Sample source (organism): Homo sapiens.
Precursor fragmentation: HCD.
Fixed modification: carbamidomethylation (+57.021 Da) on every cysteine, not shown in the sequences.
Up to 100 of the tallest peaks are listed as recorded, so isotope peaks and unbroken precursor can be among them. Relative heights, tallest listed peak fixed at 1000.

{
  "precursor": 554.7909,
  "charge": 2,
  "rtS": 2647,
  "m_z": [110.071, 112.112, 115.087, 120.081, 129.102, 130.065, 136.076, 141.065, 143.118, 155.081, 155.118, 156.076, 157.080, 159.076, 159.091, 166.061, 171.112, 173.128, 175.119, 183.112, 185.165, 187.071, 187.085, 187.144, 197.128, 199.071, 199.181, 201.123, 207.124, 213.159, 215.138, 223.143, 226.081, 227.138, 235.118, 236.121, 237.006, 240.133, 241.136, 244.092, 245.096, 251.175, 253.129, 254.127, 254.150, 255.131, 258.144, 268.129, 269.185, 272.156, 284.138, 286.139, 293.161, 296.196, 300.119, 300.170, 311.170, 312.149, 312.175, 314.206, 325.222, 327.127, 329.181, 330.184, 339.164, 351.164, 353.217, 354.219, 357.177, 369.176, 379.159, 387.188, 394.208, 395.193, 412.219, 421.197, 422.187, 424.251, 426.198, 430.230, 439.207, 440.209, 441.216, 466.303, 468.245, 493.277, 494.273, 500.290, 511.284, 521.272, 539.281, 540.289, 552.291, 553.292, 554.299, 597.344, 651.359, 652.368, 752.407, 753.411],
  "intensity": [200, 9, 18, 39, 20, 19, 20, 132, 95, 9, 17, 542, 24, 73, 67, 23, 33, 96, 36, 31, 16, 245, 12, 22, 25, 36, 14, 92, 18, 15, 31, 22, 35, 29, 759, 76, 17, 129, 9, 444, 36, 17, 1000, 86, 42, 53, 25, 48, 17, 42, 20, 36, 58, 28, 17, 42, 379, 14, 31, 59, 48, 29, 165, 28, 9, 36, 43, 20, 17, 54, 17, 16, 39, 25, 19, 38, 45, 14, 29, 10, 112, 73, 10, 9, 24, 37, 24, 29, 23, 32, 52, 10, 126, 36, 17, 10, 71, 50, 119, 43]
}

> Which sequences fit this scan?
ADGLTVLWPH
Reliability: 99%

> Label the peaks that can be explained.
110.071 -> imm. H | 143.118 -> internal GL-28 | 156.076 -> y1 | 157.080 -> y1 M+1 | 159.076 -> a2 | 159.091 -> imm. W | 171.112 -> internal GL | 173.128 -> internal TV-28 | 183.112 -> internal TV-18 | 185.165 -> internal VL-28 | 187.071 -> b2 | 187.144 -> internal LT-28 | 197.128 -> internal LT-18 | 201.123 -> internal TV | 213.159 -> internal VL | 215.138 -> internal LT | 226.081 -> b3-18 | 235.118 -> y2-18 | 236.121 -> y2-18 M+1 | 244.092 -> b3 | 245.096 -> b3 M+1 | 253.129 -> y2 | 284.138 -> internal WP | 286.139 -> internal DGL | 296.196 -> internal LTV-18 | 300.170 -> internal LW | 314.206 -> internal LTV | 329.181 -> a4 | 330.184 -> a4 M+1 | 339.164 -> b4-18 | 357.177 -> b4 | 387.188 -> internal DGLT | 421.197 -> y3-18 | 439.207 -> y3 | 539.281 -> b6-18 | 540.289 -> b6-18 M+1 | 552.291 -> y4 | 553.292 -> y4 M+1 | 554.299 -> y4 M+2 | 651.359 -> y5 | 652.368 -> y5 M+1 | 752.407 -> y6 | 753.411 -> y6 M+1

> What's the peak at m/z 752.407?
At m/z 752.407: y6, corresponding to the last 6 residues (TVLWPH), charge 1+.